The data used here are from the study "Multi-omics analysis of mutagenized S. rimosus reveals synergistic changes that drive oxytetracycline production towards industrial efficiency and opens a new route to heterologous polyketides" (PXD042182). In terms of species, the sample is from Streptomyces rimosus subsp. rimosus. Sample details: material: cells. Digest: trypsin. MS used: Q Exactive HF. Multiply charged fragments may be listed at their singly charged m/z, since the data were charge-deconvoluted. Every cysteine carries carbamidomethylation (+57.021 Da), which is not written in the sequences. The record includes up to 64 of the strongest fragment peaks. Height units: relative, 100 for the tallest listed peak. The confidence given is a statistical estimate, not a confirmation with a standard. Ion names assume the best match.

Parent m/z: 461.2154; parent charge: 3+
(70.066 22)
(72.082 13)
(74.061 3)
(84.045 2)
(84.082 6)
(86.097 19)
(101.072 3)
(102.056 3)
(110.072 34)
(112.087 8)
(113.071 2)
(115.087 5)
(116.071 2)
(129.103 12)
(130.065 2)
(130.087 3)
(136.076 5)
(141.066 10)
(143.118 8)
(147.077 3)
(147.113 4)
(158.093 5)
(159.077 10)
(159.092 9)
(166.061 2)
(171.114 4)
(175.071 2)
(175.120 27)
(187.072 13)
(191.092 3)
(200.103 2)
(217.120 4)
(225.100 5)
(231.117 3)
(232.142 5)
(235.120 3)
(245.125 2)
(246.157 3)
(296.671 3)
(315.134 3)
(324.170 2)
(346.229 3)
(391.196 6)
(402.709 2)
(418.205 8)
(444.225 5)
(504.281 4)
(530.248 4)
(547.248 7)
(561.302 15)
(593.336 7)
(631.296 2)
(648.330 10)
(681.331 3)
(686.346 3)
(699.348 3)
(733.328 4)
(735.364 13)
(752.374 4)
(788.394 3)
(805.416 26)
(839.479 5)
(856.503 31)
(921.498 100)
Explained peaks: y1 +R at 175.12 | y2 +G at 232.14 | y4 +GE at 418.21 | y5 +E at 547.25 | y6 +W at 733.33 | b2 +HS at 225.10 | b3 +V at 324.17 | b4 2+ +H at 231.12 | y1-NH3 at 158.09 | b5-H2O at 530.25 | b6-H2O at 631.30 | immonium V at 72.08 | immonium T at 74.06 | immonium E-H2O at 84.05 | immonium E at 102.06 | immonium H at 110.07 | immonium R-NH3 at 112.09 | immonium W at 159.09
Candidates:
- HSVHSTWEGEGR, 90%
Precursor mass error: +5.3 ppm
Explained intensity: 26%
From protein: Aminopeptidase N (pepN5, A0ABY3Z653)
Location: 200-211
Measured neutral mass: 1380.624 Da
Termini: one end was not made by the enzyme
Order taken from the database: H1-S2, S5-T6, G9-E10